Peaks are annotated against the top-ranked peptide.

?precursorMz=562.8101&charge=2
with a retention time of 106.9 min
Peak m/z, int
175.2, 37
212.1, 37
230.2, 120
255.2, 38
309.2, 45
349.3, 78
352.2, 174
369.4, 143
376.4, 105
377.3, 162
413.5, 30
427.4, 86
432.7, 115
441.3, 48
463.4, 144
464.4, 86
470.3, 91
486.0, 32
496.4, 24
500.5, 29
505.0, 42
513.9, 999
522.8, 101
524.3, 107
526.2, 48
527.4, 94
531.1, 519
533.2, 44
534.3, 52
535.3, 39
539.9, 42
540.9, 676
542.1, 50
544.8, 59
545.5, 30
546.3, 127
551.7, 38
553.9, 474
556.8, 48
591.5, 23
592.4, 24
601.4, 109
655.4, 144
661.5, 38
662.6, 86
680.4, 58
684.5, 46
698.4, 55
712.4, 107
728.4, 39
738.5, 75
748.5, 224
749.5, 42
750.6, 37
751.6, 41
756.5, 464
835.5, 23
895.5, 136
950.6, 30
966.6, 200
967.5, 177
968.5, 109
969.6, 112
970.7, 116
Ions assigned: 175.2 (y1 +R); 369.4 (y3 +PP); 470.3 (y4 +T); 601.4 (y5 +M); 748.5 (y6 +F); 377.3 (b1 +[TMT6plex]-F); 524.3 (b2 +F); 655.4 (b3 +M); 756.5 (b4 +T); 950.6 (b6 +PP); 255.2 (y2-NH3); 352.2 (y3-NH3); 738.5 (b4-H2O); 835.5 (b5-H2O); 349.3 (a1); 496.4 (a2); 553.9 (precursor-H2O²⁺); 749.5 (y6 iso1)
Best match: [TMT6plex]-FFMTPPR
P(correct): 99%
PTMs: a TMT 6/10/11-plex tag on the N-terminus; Formula: C51[13C]4H82N11[15N]O11S; Monoisotopic mass: 1123.6051 Da; Precursor error: +0.5 ppm; Matched intensity: 32%; Bond coverage: 5 of 6; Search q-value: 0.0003; Source protein: Protein lin-9 homolog (LIN9, Q5TKA1); Species: Homo sapiens; Precursor neutral mass: 1123.606 Da

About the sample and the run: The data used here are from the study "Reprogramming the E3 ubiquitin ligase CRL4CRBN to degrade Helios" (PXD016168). Sampled organism(s): Homo sapiens. Sample details: run type: fraction series; strain: Jurkat; material: cells; health: T-cell acute lymphoblastic leukemia cell line; time: 4 hours; tmt channels: vehicle (DMSO) x3, ALV1 1 µM, ALV2 1 µM; fraction: 18. Proteolysis was carried out with trypsin. How were the spectra acquired? On Orbitrap Fusion Lumos, using CID. Fragments were measured at unit resolution, so match them within 0.5 m/z.